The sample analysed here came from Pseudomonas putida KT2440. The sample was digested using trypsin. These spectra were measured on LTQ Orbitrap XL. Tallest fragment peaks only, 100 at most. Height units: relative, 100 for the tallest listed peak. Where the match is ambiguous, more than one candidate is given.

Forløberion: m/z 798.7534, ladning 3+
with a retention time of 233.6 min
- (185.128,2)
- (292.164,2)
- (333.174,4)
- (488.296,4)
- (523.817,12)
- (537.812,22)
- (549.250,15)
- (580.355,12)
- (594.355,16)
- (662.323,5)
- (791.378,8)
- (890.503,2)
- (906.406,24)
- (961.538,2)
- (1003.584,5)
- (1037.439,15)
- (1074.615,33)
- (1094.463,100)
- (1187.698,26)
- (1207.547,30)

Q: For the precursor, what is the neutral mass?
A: Mass (neutral) 2393.238 Da, computed as (m/z − 1.00728) × 3.

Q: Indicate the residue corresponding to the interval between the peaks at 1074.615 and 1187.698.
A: With a residue mass of 113.084, leucine or isoleucine (L/I) matches the gap of 113.083.

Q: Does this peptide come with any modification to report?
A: None.

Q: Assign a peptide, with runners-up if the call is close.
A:
1. YKELKDIIAILGMDELSEADK (confident)

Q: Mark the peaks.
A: 333.17 -> y3 | 549.25 -> y5 | 662.32 -> y6 | 791.38 -> y7 | 906.41 -> y8 | 1037.44 -> y9 | 1094.46 -> y10 | 1207.55 -> y11 | 292.16 -> b2 | 890.50 -> b7 | 1003.58 -> b8 | 1074.62 -> b9 | 537.81 -> b9^2 | 1187.70 -> b10 | 594.36 -> b10^2 | 185.13 -> IA internal

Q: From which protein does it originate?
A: ATP synthase subunit beta (atpD, Q88BX4), residues 366 to 386.

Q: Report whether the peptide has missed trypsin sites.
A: 2 left uncut: after K2 and K5.

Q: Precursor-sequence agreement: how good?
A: Expected m/z 798.7539; deviation -0.7 ppm.